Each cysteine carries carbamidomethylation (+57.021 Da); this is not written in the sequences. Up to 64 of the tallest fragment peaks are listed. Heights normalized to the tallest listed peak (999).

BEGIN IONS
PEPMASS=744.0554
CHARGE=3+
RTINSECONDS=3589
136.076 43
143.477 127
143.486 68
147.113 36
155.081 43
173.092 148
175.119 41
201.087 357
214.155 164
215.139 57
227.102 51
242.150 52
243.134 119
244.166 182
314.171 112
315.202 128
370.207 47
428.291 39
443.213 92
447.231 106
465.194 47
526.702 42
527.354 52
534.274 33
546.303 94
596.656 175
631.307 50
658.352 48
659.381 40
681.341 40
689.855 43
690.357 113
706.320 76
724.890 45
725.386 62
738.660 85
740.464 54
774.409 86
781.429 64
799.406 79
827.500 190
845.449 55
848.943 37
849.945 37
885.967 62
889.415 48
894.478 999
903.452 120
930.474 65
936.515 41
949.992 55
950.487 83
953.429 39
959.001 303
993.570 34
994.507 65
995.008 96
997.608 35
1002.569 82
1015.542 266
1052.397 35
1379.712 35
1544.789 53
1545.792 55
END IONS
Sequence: AEIEPEIDLSNGLSNVVIAPK with a sodium ion in place of a proton (+21.982 Da) (unlocalised)
Confidence: 90%
Protein: Chromosome condensation protein dpy-27 (dpy-27, P48996)
Precursor neutral mass: 2229.144 Da
Marked peaks:
- 147.113: y1
- 173.092: a2
- 201.087: b2
- 215.139: EI-CO internal
- 227.102: EP internal
- 243.134: EI internal
- 244.166: y2
- 314.171: b3
- 315.202: y3
- 428.291: y4
- 443.213: b4
- 527.354: y5
- 724.890: y14(2+)
- 725.386: y14(2+) 13C
- 740.464: y7
- 781.429: y15(2+)
- 827.500: y8
- 885.967: y17-NH3(2+)
- 894.478: y17(2+)
- 949.992: y18-H2O(2+)
- 950.487: y18-NH3(2+)
- 959.001: y18(2+)
- 997.608: y10
- 1015.542: y19(2+)

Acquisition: The analysed material came from Caenorhabditis elegans. Recorded for this sample: treatment: BS3 cross-linking; dose: 0.5 mM BS3; extract: in-gel trypsin digest of cross-linked bands. The digesting enzyme was trypsin. The measurements were made on Orbitrap Ascend.